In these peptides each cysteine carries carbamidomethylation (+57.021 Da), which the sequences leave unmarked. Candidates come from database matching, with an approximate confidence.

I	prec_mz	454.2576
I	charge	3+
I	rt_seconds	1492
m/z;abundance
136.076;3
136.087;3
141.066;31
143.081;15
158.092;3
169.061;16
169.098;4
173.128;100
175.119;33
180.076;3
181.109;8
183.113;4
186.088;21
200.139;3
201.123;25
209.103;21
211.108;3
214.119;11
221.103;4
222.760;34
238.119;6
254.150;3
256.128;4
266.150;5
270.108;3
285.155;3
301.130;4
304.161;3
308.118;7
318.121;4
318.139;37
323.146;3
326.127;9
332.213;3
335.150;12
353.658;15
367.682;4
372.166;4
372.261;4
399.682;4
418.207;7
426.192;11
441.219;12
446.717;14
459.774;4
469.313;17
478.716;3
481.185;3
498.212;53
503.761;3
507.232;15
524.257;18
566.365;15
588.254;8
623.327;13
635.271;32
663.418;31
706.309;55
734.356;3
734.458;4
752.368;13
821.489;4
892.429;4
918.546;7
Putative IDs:
- AAAAASPSAPPPPKK, probability 0.90
PTMs: none
Elemental formula: C61H101N17O18
Theoretical neutral mass: 1359.7510 Da
Mass error: -0.1 ppm
Intensity explained: 14%
Bonds covered: 10 of 14
From protein: ATP synthase subunit beta (KK1_007796, A0A151U754)
Position in protein: 54-68
Organism: Cajanus cajan
Observed mass: 1359.751 Da
Explained peaks:
m/z 372.26: y3
m/z 469.31: y4
m/z 566.37: y5
m/z 663.42: y6
m/z 332.21: y6++
m/z 734.46: y7
m/z 821.49: y8
m/z 918.55: y9
m/z 459.77: y9++
m/z 143.08: b2
m/z 214.12: b3
m/z 285.16: b4

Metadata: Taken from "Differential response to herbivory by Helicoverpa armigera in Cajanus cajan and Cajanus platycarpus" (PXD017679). Sample from Cajanus cajan. Experimental condition: material: leaf. Digested with trypsin. Instrument of acquisition: Q Exactive HF.